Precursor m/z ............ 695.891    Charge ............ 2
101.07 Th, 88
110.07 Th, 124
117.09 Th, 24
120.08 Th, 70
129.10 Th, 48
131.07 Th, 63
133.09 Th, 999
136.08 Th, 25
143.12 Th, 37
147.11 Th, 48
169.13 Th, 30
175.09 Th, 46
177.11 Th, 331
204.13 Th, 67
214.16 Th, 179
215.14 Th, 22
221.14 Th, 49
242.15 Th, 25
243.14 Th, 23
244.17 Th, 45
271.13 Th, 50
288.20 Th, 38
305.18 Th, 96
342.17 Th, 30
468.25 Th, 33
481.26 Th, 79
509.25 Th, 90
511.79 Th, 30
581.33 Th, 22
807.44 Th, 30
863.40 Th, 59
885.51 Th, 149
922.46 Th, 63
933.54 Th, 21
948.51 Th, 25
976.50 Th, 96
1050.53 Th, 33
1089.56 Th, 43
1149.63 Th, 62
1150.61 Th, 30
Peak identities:
| m/z | ion |
|---|---|
| 147.11 | y1 |
| 244.17 | y2 |
| 933.54 | y8 |
| 1149.63 | y10 |
| 242.15 | b2 |
| 129.10 | y1-H2O |
| 101.07 | a1 |
| 214.16 | a2 |
| 120.08 | imm. F |
First choice: (cam)-AIDTTQLFSLPK
How sure: 40%
Neutral mass: 1389.767 Da

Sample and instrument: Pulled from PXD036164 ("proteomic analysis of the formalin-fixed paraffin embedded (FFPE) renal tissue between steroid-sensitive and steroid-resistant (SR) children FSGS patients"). In terms of species, the sample is from Homo sapiens. Cleaved with trypsin. Spectra from Q Exactive HF, fragmentation method HCD.